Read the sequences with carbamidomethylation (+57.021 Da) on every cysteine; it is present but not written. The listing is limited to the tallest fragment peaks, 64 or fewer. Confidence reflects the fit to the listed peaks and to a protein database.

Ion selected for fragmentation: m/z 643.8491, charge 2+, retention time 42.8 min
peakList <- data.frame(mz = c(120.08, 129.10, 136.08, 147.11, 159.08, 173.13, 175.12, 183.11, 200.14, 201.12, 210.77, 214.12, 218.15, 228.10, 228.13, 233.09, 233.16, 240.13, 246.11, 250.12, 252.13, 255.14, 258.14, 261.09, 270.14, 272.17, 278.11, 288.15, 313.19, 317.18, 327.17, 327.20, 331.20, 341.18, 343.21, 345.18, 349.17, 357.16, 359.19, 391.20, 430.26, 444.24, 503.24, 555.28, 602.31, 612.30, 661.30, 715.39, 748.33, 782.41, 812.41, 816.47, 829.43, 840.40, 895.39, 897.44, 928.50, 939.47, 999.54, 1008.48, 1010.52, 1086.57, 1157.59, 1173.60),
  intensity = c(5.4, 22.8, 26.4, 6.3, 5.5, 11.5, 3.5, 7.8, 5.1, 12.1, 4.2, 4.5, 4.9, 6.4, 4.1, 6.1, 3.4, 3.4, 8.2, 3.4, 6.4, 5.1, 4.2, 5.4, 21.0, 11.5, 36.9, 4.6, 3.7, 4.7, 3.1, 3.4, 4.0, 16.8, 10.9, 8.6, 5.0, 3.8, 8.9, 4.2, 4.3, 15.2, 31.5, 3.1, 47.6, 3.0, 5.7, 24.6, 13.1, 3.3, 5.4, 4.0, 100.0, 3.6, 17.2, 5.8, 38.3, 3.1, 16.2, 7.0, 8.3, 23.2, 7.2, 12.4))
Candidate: LSSAVNLVCAPR (prob. 99%)
Chemical formula: C54H95N17O17S; Precursor error: +1.9 ppm; Share of listed intensity explained: 65%; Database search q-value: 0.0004; Protein: Chymotrypsinogen B-like (LOC116307993, A0A6P8J8U4); Neutral mass: 1285.684 Da; Specificity: one end was not made by the enzyme; Order not shown by the fragments: none
Labelled peaks:
m/z 159.08: int SA
m/z 173.13: a2+
m/z 175.12: y1+
m/z 183.11: b2-H2O+
m/z 200.14: int NL-CO
m/z 201.12: b2+
m/z 214.12: int VN
m/z 228.10: int SSA-H2O
m/z 228.13: int NL
m/z 240.13: int SAV-H2O
m/z 246.11: int SSA
m/z 255.14: y2-NH3+
m/z 258.14: int SAV
m/z 270.14: b3-H2O+
m/z 272.17: y2+
m/z 288.15: b3+
m/z 327.20: int VNL
m/z 331.20: a4+
m/z 341.18: b4-H2O+
m/z 343.21: y3+
m/z 345.18: int SSAV
m/z 359.19: b4+
m/z 503.24: y4+
m/z 555.28: b6-NH3+
m/z 602.31: y5+
m/z 715.39: y6+
m/z 812.41: y7-NH3+
m/z 829.43: y7+
m/z 928.50: y8+
m/z 999.54: y9+
m/z 1086.57: y10+
m/z 1173.60: y11+

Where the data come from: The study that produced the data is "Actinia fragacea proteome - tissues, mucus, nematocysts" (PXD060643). The sample was prepared from Actinia fragacea. The sample: material: nematocysts; extract: SDT buffer protein extract, trypsin digest. The proteins had been digested by trypsin. Acquisition was done on Q Exactive HF.